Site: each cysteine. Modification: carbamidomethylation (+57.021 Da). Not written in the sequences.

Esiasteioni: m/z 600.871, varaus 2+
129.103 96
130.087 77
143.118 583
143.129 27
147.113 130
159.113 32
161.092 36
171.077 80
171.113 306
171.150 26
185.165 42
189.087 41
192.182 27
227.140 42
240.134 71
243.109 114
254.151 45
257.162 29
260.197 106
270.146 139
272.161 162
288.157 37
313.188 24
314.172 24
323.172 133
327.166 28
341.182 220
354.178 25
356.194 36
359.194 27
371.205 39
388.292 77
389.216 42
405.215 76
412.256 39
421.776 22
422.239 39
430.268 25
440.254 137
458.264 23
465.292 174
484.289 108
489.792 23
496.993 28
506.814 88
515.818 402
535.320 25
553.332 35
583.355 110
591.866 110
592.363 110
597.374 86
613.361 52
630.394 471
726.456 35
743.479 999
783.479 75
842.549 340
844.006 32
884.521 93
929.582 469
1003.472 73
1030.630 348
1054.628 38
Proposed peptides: {"GLTSVINQKLK": "very strong"}
Molecular formula: C53H97N15O16
Theoretical neutral mass: 1199.7238 Da
Protein: L-lactate dehydrogenase B chain (LDHB, P07195)
Residues: 300-310
Assigned peaks:
129.103  y1-H2O
130.087  y1-NH3
143.118  a2
147.113  y1
161.092  TS-CO internal
171.077  TS-H2O internal
171.113  b2
189.087  TS internal
243.109  NQ internal
254.151  b3-H2O
257.162  QK internal
260.197  y2
270.146  TSV-H2O internal
272.161  b3
288.157  TSV internal
341.182  b4-H2O
356.194  INQ internal
359.194  b4
371.205  NQK internal
388.292  y3
421.776  y7^2
430.268  a5
440.254  b5-H2O
458.264  b5
465.292  y8^2
484.289  INQK internal
506.814  y9-H2O^2
515.818  y9^2
553.332  b6-H2O
591.866  p-H2O^2
592.363  p-NH3^2
630.394  y5
726.456  y6-NH3
743.479  y6
842.549  y7
929.582  y8
1030.630  y9
1054.628  b10

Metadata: The sample originates from Homo sapiens. The protein sample was treated with trypsin for digestion. Acquired with HCD fragmentation.